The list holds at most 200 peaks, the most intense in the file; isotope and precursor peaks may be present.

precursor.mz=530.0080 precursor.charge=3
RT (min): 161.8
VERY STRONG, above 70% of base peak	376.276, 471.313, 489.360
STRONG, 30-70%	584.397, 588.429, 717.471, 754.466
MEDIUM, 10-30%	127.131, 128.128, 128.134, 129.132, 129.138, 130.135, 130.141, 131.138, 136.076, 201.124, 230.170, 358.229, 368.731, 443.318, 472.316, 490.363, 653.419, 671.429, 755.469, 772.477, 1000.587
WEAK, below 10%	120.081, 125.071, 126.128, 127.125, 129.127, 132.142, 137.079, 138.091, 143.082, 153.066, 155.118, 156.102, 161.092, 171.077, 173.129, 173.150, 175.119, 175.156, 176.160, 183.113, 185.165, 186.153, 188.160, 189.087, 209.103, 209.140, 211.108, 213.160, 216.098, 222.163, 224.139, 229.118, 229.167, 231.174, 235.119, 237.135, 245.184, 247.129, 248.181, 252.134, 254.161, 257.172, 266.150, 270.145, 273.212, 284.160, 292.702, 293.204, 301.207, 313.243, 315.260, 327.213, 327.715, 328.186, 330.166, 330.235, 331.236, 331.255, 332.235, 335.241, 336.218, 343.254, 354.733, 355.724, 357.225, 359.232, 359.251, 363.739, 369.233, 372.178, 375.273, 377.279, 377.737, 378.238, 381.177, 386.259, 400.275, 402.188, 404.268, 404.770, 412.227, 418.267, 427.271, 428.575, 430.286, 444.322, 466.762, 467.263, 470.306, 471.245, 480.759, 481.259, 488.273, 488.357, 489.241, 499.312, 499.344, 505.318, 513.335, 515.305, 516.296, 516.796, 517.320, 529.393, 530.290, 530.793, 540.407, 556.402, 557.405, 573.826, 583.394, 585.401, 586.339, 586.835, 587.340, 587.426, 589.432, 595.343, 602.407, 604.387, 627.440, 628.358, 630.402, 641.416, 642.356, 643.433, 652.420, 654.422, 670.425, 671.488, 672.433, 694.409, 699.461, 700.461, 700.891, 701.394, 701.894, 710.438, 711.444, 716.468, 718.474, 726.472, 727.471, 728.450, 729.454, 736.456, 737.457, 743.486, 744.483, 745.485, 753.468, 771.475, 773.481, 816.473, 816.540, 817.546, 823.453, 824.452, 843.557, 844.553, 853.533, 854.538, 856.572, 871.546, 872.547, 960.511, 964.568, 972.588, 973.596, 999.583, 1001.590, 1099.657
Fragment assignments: 376.276 [y1 +K(tmt)]; 489.360 [y2 +L]; 245.184 [y2 2+]; 588.429 [y3 +V]; 717.471 [y4 +E]; 816.540 [y5 +V]; 301.207 [b1 +(tmt)-A]; 358.229 [b2 +G]; 471.313 [b3 +I]; 584.397 [b4 +I]; 671.429 [b5 +S]; 772.477 [b6 +T]; 871.546 [b7 +V]; 1000.587 [b8 +E]; 1099.657 [b9 +V]; 359.251 [y1-NH3]; 699.461 [y4-H2O]; 653.419 [b5-H2O]; 754.466 [b6-H2O]; 853.533 [b7-H2O]; 273.212 [a1]; 330.235 [a2]; 443.318 [a3]; 556.402 [a4]; 643.433 [a5]; 744.483 [a6]; 972.588 [a8]; 161.092 [internal ST-CO]; 171.077 [internal ST-H2O]; 173.129 [internal IS-CO]; 183.113 [internal IS-H2O]; 185.165 [internal VL-CO]; 189.087 [internal ST]; 201.124 [internal IS]; 211.108 [internal VE-H2O]; 213.160 [internal VL]; 229.118 [internal VE]; 328.186 [internal VEV]; 330.166 [internal TVE]; 230.170 [tag ion]; 126.128 [reporter ion]; 127.125 [reporter ion]; 127.131 [reporter ion]; 128.128 [reporter ion]; 128.134 [reporter ion]; 129.127 [reporter ion]; 129.132 [reporter ion]; 129.138 [reporter ion]; 130.135 [reporter ion]; 130.141 [reporter ion]; 131.138 [reporter ion]; 132.142 [reporter ion 13C]; 231.174 [tag ion 13C]; 331.236 [a2 13C]; 359.232 [b2 13C]; 377.279 [y1 13C]; 444.322 [a3 13C]; 472.316 [b3 13C]; 490.363 [y2 13C]; 557.405 [a4 13C]; 585.401 [b4 13C]; 589.432 [y3 13C]; 654.422 [b5-H2O 13C]; 672.433 [b5 13C]; 700.461 [y4-H2O 13C]; 718.474 [y4 13C]; 745.485 [a6 13C]; 755.469 [b6-H2O 13C]; 773.481 [b6 13C]; 817.546 [y5 13C]; 854.538 [b7-H2O 13C]; 872.547 [b7 13C]; 973.596 [a8 13C]; 1001.590 [b8 13C]
Proposed peptides:
1) (tmt)-AGIISTVEVLK(tmt) | near certain
Molecular formula: C67[13C]8H132N14[15N]2O20
Error: +0.6 ppm
Backbone bonds with an ion: 10 of 10
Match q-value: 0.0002
Source protein: Puromycin-sensitive aminopeptidase (NPEPPS, P55786)
Location: 628-638
Taxon: Homo sapiens
Residues whose order the peaks leave open: none

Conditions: The sample is from Homo sapiens. The sample: material: lung tissue; clinical group: never-smoker lung adenocarcinoma without EGFR or ALK alteration; extract: tryptic peptides, high-pH reversed-phase fraction, global proteome; fraction: 17. The proteins had been digested by trypsin. Acquisition: HCD on Q Exactive.